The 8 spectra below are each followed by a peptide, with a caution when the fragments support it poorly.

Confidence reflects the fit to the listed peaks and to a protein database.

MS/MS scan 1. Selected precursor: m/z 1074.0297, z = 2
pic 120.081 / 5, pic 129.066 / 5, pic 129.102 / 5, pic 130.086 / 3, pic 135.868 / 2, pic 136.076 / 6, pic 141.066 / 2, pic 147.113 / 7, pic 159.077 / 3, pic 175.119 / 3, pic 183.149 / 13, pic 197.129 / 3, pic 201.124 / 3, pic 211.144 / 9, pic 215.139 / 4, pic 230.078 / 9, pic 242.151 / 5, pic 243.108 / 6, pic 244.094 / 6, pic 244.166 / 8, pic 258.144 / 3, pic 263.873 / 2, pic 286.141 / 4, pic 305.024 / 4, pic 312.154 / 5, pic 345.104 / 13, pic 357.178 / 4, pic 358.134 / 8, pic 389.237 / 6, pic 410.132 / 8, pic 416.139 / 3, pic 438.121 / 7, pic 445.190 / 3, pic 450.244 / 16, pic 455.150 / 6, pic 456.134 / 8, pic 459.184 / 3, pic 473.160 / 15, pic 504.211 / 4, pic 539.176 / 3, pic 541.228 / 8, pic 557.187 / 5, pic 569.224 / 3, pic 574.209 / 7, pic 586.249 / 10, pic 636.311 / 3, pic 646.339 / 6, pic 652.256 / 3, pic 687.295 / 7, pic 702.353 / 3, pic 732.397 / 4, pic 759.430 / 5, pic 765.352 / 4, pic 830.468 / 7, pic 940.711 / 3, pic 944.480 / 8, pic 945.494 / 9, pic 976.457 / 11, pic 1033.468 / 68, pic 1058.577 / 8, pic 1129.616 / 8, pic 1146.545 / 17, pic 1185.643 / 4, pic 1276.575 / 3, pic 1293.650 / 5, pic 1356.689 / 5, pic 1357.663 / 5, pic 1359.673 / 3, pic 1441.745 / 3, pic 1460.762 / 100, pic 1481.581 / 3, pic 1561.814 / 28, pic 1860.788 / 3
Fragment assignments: 147.113 is y1, 389.237 is y3, 646.339 is y5, 759.430 is y6, 830.468 is y7, 945.494 is y8, 1058.577 is y9, 1129.616 is y10, 1460.762 is y13, 1561.814 is y14, 129.066 is b2, 243.108 is b3, 358.134 is b4, 473.160 is b5, 586.249 is b6, 687.295 is b7, 129.102 is y1-18, 130.086 is y1-17, 258.144 is y2-18, 944.480 is y17-17^2+, 455.150 is b5-18, 456.134 is b5-17, 569.224 is b6-17, 197.129 is internal IT-18, 215.139 is internal IT, 230.078 is internal ND, 242.151 is internal QI, 345.104 is internal NDD, 416.139 is internal ANDD, 445.190 is internal DDIT, 136.076 is immonium Y
Possible peptides:
  GANDDITPAYALN(deam)ALEQIEK 99%

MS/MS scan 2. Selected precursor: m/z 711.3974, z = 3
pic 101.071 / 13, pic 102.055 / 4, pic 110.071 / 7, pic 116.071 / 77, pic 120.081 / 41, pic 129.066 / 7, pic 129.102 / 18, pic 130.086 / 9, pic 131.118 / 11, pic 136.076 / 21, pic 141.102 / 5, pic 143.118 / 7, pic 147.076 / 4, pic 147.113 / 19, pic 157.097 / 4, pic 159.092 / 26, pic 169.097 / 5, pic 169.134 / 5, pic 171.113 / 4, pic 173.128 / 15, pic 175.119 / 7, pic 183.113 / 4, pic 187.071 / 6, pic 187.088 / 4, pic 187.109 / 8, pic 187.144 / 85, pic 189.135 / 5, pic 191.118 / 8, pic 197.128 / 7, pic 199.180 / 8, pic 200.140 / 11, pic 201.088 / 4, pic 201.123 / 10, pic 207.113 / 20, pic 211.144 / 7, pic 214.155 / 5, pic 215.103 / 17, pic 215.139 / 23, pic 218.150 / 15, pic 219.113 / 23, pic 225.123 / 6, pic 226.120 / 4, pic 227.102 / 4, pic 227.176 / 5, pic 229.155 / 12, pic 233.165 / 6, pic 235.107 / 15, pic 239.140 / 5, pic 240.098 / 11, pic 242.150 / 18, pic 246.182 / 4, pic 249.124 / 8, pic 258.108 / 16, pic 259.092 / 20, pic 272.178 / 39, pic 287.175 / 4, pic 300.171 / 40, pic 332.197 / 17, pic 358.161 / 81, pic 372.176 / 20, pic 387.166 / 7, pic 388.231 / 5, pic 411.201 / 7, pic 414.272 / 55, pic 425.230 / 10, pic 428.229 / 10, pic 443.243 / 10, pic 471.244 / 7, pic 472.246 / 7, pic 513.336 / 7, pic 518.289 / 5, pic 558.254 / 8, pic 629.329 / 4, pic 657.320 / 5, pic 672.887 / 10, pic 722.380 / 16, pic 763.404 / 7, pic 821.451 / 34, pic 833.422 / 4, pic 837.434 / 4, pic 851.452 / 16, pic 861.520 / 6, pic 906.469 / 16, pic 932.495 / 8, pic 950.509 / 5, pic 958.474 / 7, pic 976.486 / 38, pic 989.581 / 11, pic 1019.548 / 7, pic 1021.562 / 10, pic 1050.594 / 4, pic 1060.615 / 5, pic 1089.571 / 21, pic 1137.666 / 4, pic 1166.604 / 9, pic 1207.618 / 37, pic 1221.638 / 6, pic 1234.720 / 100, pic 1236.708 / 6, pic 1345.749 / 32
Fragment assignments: 147.113 is y1, 218.150 is y2, 414.272 is y4, 513.336 is y5, 1137.666 is y11, 1234.720 is y12, 215.103 is b2, 358.161 is b3, 471.244 is b4, 657.320 is b5, 129.102 is y1-18, 130.086 is y1-17, 200.140 is y2-18, 201.123 is y2-17, 1345.749 is y13-17, 672.887 is y13-18^2+, 851.452 is b15-17^2+, 187.109 is a2, 629.329 is a5, 372.176 is internal DE(me)L, 428.229 is internal WIQ, 558.254 is internal DE(me)LW, 101.071 is immonium Q, 110.071 is immonium H, 159.092 is immonium W
Possible peptides:
  VDE(me)LWIQPSSSLLHVPVAK 90%

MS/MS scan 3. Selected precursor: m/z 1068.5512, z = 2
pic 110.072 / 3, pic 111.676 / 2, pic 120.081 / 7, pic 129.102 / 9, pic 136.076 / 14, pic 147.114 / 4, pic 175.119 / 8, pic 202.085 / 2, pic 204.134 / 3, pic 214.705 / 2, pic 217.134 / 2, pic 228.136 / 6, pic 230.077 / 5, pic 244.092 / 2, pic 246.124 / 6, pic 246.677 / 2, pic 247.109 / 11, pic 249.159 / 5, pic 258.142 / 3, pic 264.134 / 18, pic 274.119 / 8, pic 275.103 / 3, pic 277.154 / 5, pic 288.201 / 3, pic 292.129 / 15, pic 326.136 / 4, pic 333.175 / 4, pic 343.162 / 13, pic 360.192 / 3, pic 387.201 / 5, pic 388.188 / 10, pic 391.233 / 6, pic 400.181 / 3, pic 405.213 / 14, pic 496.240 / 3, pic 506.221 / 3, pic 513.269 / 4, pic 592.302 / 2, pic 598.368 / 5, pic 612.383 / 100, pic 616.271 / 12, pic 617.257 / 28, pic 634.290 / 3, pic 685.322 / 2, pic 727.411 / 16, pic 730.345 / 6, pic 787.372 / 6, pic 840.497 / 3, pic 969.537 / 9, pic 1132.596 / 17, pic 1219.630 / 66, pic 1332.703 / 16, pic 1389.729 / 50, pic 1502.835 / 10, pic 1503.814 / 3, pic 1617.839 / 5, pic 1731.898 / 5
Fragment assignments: 175.119 is y1, 598.368 is y5, 727.411 is y6, 840.497 is y7, 969.537 is y8, 1132.596 is y9, 1219.630 is y10, 1332.703 is y11, 1389.729 is y12, 1502.835 is y13, 1617.839 is y14, 1731.898 is y15, 292.129 is b2, 405.213 is b3, 634.290 is b5, 274.119 is b2-18, 275.103 is b2-17, 387.201 is b3-18, 388.188 is b3-17, 616.271 is b5-18, 617.257 is b5-17, 730.345 is b6-17, 787.372 is b7-17, 264.134 is a2, 228.136 is internal LN, 230.077 is internal ND, 249.159 is internal YL-28, 277.154 is internal YL, 343.162 is internal LND, 400.181 is internal NDLG, 506.221 is internal YLND, 136.076 is immonium Y
Possible peptides:
  QYLNDLGISYEID(me)PNLVR 45%
  QYLNDLGISYEIDPNLVR(me) 20%
The doubt is over which residue is modified.

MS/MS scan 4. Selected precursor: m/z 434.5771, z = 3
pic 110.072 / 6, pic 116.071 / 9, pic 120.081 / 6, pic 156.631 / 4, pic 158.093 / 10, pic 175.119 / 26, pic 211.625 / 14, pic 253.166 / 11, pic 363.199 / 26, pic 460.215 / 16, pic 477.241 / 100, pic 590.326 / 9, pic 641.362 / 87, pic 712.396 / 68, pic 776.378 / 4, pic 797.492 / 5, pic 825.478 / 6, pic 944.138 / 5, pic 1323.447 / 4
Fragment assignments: 175.119 is y1, 363.199 is y3, 477.241 is y4, 590.326 is y5, 641.362 is b5, 712.396 is b6, 825.478 is b7, 158.093 is y1-17, 460.215 is y4-17, 253.166 is b2-17, 797.492 is a7
Possible peptides:
  LRIE(me)DALNSTR 70%
  LRIED(me)ALNSTR 15%
The doubt is over which residue is modified.

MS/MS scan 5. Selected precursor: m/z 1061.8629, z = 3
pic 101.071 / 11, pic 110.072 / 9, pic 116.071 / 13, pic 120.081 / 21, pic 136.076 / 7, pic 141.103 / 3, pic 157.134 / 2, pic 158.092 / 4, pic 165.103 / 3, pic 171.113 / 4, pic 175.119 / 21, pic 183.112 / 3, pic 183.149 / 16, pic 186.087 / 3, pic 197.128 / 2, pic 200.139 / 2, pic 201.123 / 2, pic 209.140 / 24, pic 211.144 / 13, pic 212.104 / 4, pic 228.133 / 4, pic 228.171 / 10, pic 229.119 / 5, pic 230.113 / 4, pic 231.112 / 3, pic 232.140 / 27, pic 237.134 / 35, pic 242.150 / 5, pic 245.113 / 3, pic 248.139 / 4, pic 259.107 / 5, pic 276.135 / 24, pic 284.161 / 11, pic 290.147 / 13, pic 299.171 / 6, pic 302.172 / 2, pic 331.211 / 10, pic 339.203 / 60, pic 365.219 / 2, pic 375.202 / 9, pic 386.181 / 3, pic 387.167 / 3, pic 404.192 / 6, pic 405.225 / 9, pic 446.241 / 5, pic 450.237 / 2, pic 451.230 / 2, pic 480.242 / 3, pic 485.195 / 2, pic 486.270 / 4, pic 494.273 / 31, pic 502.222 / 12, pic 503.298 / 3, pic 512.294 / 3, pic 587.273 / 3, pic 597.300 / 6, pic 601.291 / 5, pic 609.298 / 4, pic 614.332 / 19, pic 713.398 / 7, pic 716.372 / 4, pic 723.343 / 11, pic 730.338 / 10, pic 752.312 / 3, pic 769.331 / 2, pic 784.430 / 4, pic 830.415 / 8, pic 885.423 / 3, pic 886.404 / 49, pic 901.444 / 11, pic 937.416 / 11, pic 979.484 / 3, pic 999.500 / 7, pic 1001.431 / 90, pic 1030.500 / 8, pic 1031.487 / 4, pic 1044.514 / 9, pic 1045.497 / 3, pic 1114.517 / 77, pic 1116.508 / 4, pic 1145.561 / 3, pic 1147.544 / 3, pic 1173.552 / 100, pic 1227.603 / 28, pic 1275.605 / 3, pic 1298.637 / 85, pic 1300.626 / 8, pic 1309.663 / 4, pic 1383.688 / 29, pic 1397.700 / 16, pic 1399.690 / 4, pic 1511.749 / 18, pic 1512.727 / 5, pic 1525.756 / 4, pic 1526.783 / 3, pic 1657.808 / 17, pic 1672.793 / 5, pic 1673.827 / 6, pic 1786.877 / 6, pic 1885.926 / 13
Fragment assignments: 175.119 is y1, 232.140 is y2, 331.211 is y3, 494.273 is y4, 609.298 is y5, 723.343 is y6, 886.404 is y7, 1001.431 is y8, 1114.517 is y9, 1227.603 is y10, 1298.637 is y11, 1397.700 is y12, 1525.756 is y13, 237.134 is b2, 405.225 is b4, 716.372 is b7, 830.415 is b8, 901.444 is b9, 451.230 is b9^2+, 1044.514 is b10, 1173.552 is b11, 1383.688 is b13, 1511.749 is b14, 1786.877 is b16, 158.092 is y1-17, 885.423 is b16-17^2+, 209.140 is a2, 1145.561 is a11, 171.113 is internal VA, 183.149 is internal PL-28, 186.087 is internal NA, 197.128 is internal VP, 200.139 is internal QV-28, 201.123 is internal LD-28, 211.144 is internal PL, 228.133 is internal QV, 229.119 is internal LD, 242.150 is internal LQ, 248.139 is internal QF-28, 276.135 is internal QF, 299.171 is internal QVA, 339.203 is internal PLQ, 365.219 is internal VPAP, 375.202 is internal FQV, 404.192 is internal QFQ, 446.241 is internal FQVA, 480.242 is internal PAPVD, 486.270 is internal PLQF, 614.332 is internal PLQFQ, 713.398 is internal PLQFQV, 101.071 is immonium Q, 110.072 is immonium H, 120.081 is immonium F, 136.076 is immonium Y
Possible peptides:
  HVPAPVDNAE(me)EPLQFQVALLDYNDYVGR 50%
  HVPAPVDNAEE(me)PLQFQVALLDYNDYVGR 40%
The doubt is over which residue is modified.

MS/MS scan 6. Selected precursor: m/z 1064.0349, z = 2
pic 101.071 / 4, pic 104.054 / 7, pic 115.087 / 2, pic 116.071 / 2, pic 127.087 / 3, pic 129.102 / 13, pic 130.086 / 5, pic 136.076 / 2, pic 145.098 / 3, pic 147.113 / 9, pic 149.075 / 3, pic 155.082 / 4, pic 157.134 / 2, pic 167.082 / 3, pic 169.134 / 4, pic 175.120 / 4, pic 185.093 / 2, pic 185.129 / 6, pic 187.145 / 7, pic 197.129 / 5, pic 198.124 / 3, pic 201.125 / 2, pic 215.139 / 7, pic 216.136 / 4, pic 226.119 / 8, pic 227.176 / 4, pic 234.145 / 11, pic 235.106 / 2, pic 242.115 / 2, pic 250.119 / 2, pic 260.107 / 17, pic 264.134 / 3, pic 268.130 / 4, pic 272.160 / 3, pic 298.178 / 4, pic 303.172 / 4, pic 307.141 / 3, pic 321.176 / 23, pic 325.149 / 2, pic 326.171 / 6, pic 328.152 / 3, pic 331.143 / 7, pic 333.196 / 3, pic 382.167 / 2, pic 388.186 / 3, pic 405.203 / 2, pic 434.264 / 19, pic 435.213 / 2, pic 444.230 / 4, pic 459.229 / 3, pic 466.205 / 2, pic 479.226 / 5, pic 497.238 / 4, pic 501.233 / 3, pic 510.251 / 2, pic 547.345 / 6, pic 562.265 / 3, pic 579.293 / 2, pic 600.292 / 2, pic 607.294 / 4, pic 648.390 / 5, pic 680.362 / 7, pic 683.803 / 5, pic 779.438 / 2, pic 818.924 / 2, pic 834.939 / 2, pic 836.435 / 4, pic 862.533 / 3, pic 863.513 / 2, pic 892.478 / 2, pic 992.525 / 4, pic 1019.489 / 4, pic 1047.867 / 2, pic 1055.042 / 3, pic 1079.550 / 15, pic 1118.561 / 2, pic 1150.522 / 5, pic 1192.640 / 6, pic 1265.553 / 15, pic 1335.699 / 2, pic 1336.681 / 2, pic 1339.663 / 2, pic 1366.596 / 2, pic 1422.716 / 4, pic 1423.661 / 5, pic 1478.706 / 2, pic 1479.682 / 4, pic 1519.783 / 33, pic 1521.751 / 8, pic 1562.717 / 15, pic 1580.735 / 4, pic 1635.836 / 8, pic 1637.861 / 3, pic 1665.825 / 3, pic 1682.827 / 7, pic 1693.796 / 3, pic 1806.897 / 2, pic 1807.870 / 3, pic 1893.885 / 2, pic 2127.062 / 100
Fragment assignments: 147.113 is y1, 234.145 is y2, 321.176 is y3, 434.264 is y4, 547.345 is y5, 648.390 is y6, 862.533 is y8, 834.939 is y14^2+, 215.139 is b2, 1019.489 is b8, 1150.522 is b9, 1265.553 is b10, 1366.596 is b11, 683.803 is b11^2+, 1479.682 is b12, 1580.735 is b13, 1693.796 is b14, 1806.897 is b15, 129.102 is y1-18, 130.086 is y1-17, 216.136 is y2-18, 303.172 is y3-18, 197.129 is b2-18, 326.171 is b3-18, 1562.717 is b13-18, 187.145 is a2, 1665.825 is a14, 1055.042 is precursor-18^2+, 2127.062 is precursor, 104.054 is immonium M
Possible peptides:
  TLEDRNFE(me)MDTLTLLSSK 50%
  TLEDR(me)NFEMDTLTLLSSK 30%
The doubt is over which residue is modified.

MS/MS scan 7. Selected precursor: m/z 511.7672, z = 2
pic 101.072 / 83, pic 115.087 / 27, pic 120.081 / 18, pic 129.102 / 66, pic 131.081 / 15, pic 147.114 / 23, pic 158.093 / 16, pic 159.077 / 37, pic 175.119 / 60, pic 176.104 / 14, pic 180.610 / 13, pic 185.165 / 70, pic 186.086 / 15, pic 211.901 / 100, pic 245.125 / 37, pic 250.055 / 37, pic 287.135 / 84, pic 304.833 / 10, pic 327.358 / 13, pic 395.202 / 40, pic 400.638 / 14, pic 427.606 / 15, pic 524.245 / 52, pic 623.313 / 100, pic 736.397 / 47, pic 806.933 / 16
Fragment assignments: 175.119 is y1, 395.202 is y3, 524.245 is y4, 623.313 is y5, 736.397 is y6, 159.077 is b2, 287.135 is b3, 158.093 is y1-17, 131.081 is a2, 186.086 is internal GQ, 101.072 is immonium Q
Possible peptides:
  TGQLVQ(deam)YGR 99%

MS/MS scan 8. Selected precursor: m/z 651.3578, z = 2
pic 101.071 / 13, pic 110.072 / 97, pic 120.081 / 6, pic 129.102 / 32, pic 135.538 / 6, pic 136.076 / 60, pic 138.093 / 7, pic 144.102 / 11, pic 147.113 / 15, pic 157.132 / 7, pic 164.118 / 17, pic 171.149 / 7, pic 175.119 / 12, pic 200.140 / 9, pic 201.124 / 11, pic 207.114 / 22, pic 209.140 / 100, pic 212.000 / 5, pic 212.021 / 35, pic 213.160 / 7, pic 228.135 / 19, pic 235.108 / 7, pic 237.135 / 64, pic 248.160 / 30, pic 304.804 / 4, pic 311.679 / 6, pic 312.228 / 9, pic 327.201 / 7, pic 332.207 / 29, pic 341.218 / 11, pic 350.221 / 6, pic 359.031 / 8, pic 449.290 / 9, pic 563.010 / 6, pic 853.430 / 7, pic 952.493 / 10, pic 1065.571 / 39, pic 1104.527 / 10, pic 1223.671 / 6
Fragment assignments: no ion series assigned
Possible peptides: unassigned

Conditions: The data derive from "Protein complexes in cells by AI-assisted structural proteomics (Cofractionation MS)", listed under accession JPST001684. The sample analysed here came from Bacillus subtilis subsp. subtilis str. 168. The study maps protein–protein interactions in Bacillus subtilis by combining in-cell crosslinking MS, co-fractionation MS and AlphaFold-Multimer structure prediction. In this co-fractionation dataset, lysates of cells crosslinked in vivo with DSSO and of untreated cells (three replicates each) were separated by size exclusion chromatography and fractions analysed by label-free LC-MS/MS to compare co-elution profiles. Proteins were proteolysed with trypsin. Source instrument: Q Exactive.